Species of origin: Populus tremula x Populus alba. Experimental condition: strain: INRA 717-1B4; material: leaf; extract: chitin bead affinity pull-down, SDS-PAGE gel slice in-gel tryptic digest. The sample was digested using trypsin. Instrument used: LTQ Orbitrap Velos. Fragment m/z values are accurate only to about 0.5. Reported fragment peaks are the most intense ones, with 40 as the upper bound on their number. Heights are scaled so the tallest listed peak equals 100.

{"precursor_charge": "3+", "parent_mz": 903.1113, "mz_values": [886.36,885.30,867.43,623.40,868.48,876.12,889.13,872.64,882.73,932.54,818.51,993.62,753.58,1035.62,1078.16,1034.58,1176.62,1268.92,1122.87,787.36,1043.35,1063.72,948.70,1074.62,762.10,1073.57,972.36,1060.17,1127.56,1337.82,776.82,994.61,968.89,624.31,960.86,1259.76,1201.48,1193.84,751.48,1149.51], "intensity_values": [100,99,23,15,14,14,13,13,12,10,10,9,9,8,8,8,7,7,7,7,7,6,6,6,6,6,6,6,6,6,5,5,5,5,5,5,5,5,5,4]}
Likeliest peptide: ESAEKELN[Deamidated]GILSVC[Carbamidomethyl]DEPLVSVDFR 60%; something unlisted 40%
Fragment assignments: b8-NH3 885.30 | y5 623.40 | y8 932.54 | y14++ or y7-NH3 818.51 | b18++ 993.62 | y10 1176.62 | b7 787.36 | y13++ 762.10 | y5 isotope 624.31 | b22++ 1193.84